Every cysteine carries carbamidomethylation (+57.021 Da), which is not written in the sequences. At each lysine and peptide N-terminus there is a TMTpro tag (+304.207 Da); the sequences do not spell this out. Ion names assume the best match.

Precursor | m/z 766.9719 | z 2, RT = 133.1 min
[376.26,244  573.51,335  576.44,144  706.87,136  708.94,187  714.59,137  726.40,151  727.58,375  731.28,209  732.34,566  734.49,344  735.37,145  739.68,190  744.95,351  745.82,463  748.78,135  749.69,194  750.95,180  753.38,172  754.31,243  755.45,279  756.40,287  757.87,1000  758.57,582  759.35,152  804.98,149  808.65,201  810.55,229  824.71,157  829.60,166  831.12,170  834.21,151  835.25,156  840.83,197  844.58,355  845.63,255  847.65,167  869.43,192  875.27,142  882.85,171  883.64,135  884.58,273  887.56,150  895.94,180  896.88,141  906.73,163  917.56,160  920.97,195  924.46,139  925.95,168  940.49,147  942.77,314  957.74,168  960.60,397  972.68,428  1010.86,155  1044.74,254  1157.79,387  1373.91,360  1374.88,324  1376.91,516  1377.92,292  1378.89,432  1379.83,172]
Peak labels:
573.51,y5
844.58,y8
957.74,y9
1044.74,y10
1157.79,y11
376.26,b1
576.44,b3
847.65,b6
960.60,b7
829.60,b6-18
942.77,b7-18
757.87,prec-18^2+
Suggested sequence: ALSLGTIPSLTR
Confidence in the match: 99%
Modifications: only the fixed ones | Chemical formula: C62[13C]7H122N16[15N]2O20 | Precursor error: +2.2 ppm | Explained intensity: 24% | Bonds covered: 6 of 11 | Protein match: Transmembrane protein 201 (TMEM201, Q5SNT2) | Location: 452-463 | Neutral mass: 1531.929 Da | Residues the ladder does not order: G5-T6, P8-R12

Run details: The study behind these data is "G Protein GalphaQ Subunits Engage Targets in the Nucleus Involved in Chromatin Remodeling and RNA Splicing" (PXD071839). The sample is from Homo sapiens. Experimental condition: strain: HEK293A; material: cells; extract: streptavidin pulldown of biotinylated proteins; multiplexed conditions: Galphaq(Q209L)-TurboID, Galphaq(wild type)-TurboID, TurboID-CaaX control. The proteins underwent trypsin digestion. The mass spectrometer used was Orbitrap Fusion, with CID as the fragmentation method. Fragment masses are of low resolution, good to about 0.5 m/z.